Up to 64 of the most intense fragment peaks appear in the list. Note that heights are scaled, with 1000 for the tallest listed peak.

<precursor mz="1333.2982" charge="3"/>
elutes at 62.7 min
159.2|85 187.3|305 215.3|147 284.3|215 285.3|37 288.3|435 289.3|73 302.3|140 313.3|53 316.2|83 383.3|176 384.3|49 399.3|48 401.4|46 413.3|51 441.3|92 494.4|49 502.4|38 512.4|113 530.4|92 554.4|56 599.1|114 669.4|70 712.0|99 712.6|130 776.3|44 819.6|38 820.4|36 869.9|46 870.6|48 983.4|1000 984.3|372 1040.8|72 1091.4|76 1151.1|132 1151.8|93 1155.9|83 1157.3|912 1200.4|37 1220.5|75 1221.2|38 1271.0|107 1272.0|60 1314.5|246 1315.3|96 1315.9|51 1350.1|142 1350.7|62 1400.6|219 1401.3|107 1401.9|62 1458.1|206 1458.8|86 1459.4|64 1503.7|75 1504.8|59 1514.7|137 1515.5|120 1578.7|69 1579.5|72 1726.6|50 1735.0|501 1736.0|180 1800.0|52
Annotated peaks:
y2	288.3
y12++	712.6
y15++	870.6
y17++	983.4
y20++	1155.9
y21++	1220.5
y22++	1271.0
y23++	1314.5
y24++	1350.1
y25++	1400.6
y26++	1458.1
y27++	1514.7
y28++	1578.7
y31++	1735.0
y31+++	1157.3
b2	215.3
b3	302.3
b4	401.4
b5	530.4
y31-H2O+++	1151.1
b3-H2O	284.3
b4-H2O	383.3
b5-H2O	512.4
a2	187.3
a5	502.4
b4-H2O iso1	384.3
Best candidate: TLSVEPSQQLDTASTEETDPETSQPEPN(+0.98)RPSELDLR, probability 65% or TLSVEPSQQLDTASTEETDPETSQ(+0.98)PEPNRPSELDLR, probability 25%
Species: Homo sapiens

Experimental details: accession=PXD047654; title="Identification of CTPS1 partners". Sample origin: Homo sapiens. Experimental condition: strain: HEK293T; material: cells; extract: GFP-Trap immunoprecipitate, on-bead tryptic digest. Protease used: trypsin. Acquisition: HCD on Orbitrap Fusion. Expect fragment mass errors of up to 0.5 m/z.